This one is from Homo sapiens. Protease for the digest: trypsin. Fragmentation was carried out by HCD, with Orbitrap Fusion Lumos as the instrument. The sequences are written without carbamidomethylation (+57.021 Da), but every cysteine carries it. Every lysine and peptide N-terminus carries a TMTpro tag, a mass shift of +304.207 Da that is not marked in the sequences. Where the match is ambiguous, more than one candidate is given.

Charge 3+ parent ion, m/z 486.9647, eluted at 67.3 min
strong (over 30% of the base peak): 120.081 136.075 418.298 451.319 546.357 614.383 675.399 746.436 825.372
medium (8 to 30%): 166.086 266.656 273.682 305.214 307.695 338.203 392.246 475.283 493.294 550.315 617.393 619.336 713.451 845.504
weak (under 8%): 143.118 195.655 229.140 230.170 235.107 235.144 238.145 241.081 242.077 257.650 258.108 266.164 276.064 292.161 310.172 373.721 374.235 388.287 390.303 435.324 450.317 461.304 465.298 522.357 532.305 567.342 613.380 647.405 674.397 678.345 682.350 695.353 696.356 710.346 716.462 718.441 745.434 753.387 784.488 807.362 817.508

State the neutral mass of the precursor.
(m/z − 1.00728) × 3 = 1457.872 Da.

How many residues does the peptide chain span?
The peptide has 7 residues.

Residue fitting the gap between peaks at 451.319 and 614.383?
With a residue mass of 163.063, tyrosine (Y) matches the gap of 163.064.

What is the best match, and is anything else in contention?
IQEAVYK
Certainty: confident, 99%

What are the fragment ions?
y1 at 451.32; y2 at 614.38; y2²⁺ at 307.70; y3 at 713.45; y4 at 784.49; b1 at 418.30; b2 at 546.36; b3 at 675.40; b4 at 746.44; b5 at 845.50; a1 at 390.30; a3 at 647.41; a4 at 718.44; a5 at 817.51; int QE at 258.11; imm. Y at 136.08; tag ion at 305.21

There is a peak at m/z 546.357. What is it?
You are looking at b2 at m/z 546.357, which corresponds to the first 2 residues (IQ), charge 1+.